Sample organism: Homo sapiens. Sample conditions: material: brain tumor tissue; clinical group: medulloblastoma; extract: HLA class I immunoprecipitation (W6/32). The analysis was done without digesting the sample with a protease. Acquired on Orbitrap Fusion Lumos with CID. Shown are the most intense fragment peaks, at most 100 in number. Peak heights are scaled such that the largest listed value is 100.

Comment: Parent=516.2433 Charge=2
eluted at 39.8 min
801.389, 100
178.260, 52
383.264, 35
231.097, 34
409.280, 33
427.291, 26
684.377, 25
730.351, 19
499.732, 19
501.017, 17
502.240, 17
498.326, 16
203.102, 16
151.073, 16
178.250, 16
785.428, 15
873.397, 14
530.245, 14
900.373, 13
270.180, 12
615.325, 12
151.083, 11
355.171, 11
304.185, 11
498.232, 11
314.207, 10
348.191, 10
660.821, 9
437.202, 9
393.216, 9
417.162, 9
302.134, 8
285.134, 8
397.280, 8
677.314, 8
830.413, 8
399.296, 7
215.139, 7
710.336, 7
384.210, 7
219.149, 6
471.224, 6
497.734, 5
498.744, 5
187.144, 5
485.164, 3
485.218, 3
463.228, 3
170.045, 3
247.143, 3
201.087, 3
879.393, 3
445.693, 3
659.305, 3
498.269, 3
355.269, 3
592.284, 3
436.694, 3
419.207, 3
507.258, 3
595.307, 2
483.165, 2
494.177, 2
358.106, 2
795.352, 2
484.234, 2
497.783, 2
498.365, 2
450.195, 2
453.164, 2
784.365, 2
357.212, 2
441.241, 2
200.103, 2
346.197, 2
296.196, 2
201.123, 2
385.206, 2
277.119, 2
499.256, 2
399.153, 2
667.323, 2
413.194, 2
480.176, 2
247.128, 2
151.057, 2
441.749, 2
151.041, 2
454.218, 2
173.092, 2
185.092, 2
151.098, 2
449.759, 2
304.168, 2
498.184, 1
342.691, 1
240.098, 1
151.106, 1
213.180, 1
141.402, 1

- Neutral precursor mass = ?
  Taking the proton mass 1.00728 off the m/z and then multiplying by 2 gives 1030.472 Da.

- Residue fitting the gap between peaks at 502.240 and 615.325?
  The spacing comes out at 113.085. That corresponds to leucine or isoleucine (L/I), residue mass 113.084.

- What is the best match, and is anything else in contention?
  TEADIFHQA 99%

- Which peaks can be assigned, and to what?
  y3+ +HQA at 355.171; y4+ +F at 502.240; y5+ +I at 615.325; y6+ +D at 730.351; y7+ +A at 801.389; b2+ +TE at 231.097; b3+ +A at 302.134; b4+ +D at 417.162; b5+ +I at 530.245; b6+ +F at 677.314; y2-H2O+ at 200.103; y2-NH3+ at 201.087; y4-NH3+ at 485.218; y7-NH3+ at 784.365; b4-H2O+ at 399.153; b6-H2O+ at 659.305; a2+ at 203.102; int. FHQ at 413.194
Likely also present: SAYDGKDYI [z=2] - y5+ at 595.307; y6+ at 710.336; y7+ at 873.397; b8+ at 900.373